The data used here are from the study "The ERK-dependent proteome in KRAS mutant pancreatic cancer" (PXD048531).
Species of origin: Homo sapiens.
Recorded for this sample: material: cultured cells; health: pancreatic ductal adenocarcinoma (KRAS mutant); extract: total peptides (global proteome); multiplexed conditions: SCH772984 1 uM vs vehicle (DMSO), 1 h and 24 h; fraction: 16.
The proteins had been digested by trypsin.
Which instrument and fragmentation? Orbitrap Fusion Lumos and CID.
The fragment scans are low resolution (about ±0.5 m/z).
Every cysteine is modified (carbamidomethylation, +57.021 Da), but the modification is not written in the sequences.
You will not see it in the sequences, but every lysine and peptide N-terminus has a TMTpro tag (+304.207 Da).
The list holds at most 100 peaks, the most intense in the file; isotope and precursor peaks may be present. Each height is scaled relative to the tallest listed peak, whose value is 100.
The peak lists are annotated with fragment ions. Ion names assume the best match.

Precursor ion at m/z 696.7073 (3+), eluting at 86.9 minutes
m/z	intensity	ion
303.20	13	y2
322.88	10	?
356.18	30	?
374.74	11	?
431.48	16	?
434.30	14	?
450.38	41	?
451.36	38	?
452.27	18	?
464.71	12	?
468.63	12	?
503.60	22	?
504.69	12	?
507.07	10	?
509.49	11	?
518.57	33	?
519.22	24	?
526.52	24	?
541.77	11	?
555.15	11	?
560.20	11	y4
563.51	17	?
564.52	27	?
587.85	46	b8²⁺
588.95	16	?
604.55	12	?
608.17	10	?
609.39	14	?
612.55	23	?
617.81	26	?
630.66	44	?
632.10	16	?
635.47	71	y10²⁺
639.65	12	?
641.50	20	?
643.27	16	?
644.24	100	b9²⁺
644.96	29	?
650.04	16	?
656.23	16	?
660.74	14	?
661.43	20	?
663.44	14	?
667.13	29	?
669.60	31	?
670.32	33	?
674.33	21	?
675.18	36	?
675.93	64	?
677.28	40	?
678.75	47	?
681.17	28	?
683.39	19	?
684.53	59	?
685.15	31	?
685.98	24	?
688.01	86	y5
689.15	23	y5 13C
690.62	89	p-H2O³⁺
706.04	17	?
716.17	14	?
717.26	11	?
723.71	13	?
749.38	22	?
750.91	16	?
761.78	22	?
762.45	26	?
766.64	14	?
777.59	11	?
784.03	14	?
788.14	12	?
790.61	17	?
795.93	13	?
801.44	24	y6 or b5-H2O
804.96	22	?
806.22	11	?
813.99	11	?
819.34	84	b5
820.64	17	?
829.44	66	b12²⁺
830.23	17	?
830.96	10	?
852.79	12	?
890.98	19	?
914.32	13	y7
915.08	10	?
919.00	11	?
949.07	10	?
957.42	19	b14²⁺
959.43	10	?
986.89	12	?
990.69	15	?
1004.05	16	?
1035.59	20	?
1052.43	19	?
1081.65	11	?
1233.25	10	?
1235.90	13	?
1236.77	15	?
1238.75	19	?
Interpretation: LQAMAPEEILQEQQR
Match confidence: high, 99%
Mods: only the fixed ones | Elemental formula: C83[13C]7H151N23[15N]2O29S | Cleavages seen: 8 of 14 | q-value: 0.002 | Neutral mass: 2087.100 Da | Residues the ladder does not order: L1-A5, P6-E8